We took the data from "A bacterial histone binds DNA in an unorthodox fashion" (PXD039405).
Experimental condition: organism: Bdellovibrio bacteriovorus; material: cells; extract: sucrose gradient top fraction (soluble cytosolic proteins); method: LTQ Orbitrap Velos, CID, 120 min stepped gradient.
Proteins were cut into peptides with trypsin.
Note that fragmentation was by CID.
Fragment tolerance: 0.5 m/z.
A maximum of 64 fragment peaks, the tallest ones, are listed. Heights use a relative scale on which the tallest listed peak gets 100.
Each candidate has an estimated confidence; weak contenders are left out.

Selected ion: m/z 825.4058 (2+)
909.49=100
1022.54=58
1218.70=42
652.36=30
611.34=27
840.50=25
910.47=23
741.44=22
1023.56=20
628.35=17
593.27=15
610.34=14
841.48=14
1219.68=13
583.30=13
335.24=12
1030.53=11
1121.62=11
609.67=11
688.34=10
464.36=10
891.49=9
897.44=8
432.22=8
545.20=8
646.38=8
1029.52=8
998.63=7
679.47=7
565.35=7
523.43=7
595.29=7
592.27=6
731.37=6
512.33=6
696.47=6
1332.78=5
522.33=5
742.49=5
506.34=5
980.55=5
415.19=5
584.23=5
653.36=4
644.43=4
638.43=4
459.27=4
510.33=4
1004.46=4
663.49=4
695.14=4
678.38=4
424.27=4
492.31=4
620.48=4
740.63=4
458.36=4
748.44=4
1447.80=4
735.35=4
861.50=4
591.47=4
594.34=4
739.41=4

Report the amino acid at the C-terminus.
K, lysine.

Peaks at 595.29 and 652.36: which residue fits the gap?
Observed difference: 57.07. Matching residue: glycine (G). Residue mass: 57.02.

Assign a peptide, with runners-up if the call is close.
{"TTDNPVLVGTGMESTK": "99%"}

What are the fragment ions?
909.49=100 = y(9)
1022.54=58 = y(10)
1218.70=42 = y(12)
652.36=30 = y(6)
611.34=27 = b(6)-NH3
840.50=25 = b(8)
910.47=23 = y(9) iso1
741.44=22 = b(7)
1023.56=20 = y(10) iso1
628.35=17 = b(6)
593.27=15 = ?
610.34=14 = b(6)-H2O
841.48=14 = b(8) iso1
1219.68=13 = y(12) iso1
583.30=13 = ?
335.24=12 = y(3)
1030.53=11 = ?
1121.62=11 = y(11)
609.67=11 = ?
688.34=10 = ?
464.36=10 = y(4)
891.49=9 = y(9)-H2O
897.44=8 = b(9)
432.22=8 = b(4)
545.20=8 = ?
646.38=8 = ?
1029.52=8 = ?
998.63=7 = b(10)
679.47=7 = ?
565.35=7 = ?
523.43=7 = ?
595.29=7 = y(5)
592.27=6 = ?
731.37=6 = ?
512.33=6 = b(5)-NH3
696.47=6 = ?
1332.78=5 = y(13)
522.33=5 = ?
742.49=5 = b(7) iso1
506.34=5 = ?
980.55=5 = b(10)-H2O
415.19=5 = b(4)-NH3
584.23=5 = ?
653.36=4 = y(6) iso1
644.43=4 = ?
638.43=4 = ?
459.27=4 = ?
510.33=4 = ?
1004.46=4 = y(10)-H2O
663.49=4 = ?
695.14=4 = ?
678.38=4 = ?
424.27=4 = ?
492.31=4 = ?
620.48=4 = ?
740.63=4 = ?
458.36=4 = ?
748.44=4 = ?
1447.80=4 = y(14)
735.35=4 = y(7)-H2O
861.50=4 = ?
591.47=4 = ?
594.34=4 = ?
739.41=4 = ?

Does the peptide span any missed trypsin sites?
None present.